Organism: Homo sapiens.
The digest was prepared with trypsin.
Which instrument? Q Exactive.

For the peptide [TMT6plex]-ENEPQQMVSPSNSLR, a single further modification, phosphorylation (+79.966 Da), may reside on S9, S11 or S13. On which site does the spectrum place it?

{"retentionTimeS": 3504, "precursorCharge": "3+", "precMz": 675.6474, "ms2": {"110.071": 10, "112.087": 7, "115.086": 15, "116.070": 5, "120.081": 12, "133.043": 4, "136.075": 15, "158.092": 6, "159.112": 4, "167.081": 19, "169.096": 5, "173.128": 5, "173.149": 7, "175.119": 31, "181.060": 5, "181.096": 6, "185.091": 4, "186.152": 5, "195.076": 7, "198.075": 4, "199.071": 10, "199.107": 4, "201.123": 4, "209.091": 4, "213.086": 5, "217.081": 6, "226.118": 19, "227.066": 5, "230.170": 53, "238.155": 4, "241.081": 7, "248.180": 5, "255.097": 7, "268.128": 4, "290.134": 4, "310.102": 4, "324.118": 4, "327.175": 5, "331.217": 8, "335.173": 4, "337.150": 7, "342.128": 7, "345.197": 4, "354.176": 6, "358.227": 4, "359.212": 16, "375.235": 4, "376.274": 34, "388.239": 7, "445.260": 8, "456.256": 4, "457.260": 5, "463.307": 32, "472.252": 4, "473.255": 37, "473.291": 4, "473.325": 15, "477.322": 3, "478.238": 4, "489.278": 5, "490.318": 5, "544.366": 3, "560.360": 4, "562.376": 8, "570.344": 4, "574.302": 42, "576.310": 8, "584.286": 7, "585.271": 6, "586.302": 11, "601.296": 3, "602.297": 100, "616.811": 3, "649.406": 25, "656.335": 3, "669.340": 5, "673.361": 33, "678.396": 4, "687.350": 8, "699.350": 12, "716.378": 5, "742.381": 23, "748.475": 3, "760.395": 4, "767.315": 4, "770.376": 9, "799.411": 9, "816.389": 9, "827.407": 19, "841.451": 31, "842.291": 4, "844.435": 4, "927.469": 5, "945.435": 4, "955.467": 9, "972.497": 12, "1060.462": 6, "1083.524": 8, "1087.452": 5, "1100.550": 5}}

Modification at S9 explains y5 at 576.310 and y6 at 673.361; modification at S11 does not. Checked against y4 at 489.278, y5 at 576.310 and y6 at 673.361: S9 fits, no fit for S13. The site is S9: [TMT6plex]-ENEPQQMVS[Phospho]PSNSLR.

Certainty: confident, 99%
Assignments:
- 602.30: b3
- 230.17: intact tag
- 574.30: a3
- 473.26: b2
- 673.36: y6
- 841.45: y8-H3PO4
- 175.12: y1
- 742.38: y7-H3PO4
- 226.12: int. PQ
- 827.41: b5
- 167.08: int. PS-H2O
- 359.21: b1
- 972.50: y9-H3PO4
- 699.35: b4
- 955.47: b6
- 799.41: a5
- 445.26: a2
- 576.31: y5
- 331.22: a1
- 112.09: immonium R-NH3
- 584.29: b3-H2O
- 585.27: b3-NH3
- 158.09: y1-NH3
- 354.18: int. PQQ
- 489.28: y4
- 927.47: a6
- 1100.55: y10-H3PO4
- 173.13: int. SL-CO
- 375.24: y3
- 472.25: y4-NH3
- 201.12: int. SL
- 185.09: int. PS
- 656.34: y6-NH3